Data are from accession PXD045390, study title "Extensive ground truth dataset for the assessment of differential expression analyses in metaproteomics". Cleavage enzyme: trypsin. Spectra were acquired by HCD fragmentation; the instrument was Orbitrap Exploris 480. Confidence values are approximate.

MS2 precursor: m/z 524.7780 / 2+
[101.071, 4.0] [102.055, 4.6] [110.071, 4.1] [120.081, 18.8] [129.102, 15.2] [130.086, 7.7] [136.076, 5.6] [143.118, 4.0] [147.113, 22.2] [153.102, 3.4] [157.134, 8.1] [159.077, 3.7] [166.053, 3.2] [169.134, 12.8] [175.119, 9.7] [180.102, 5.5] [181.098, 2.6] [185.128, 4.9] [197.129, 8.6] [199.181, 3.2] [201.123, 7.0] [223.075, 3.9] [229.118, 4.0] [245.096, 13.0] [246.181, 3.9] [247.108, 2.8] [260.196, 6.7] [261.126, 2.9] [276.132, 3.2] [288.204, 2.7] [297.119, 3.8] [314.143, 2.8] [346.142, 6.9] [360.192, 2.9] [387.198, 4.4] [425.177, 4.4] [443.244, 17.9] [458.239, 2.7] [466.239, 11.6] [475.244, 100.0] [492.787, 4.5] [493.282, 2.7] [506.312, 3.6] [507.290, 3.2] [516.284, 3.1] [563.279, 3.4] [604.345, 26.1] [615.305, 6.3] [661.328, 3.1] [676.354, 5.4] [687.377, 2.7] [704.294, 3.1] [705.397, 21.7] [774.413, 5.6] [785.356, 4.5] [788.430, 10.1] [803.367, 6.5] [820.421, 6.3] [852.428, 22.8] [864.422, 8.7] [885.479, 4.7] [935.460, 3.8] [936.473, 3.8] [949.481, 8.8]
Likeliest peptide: VPM(ox)TPGGFVK (0.99)
Mass error: -0.8 ppm
Bonds covered: 7 of 9
Observed mass: 1047.541 Da
Order not fixed by the main ion series: G6-F8
Matched peaks:
120.081  Imm-F
129.102  y1-H2O
130.086  y1-NH3
147.113  y1
169.134  a2
197.129  b2
245.096  internal-PM(ox)
246.181  y2
346.142  internal-PM(ox)T
443.244  y9-CH4SO++
458.239  internal-PGGFV
466.239  y9-H2O++
475.244  y9++
507.290  y5
604.345  y6
687.377  y7-H2O
705.397  y7
788.430  y8-CH4SO
852.428  y8
885.479  y9-CH4SO
949.481  y9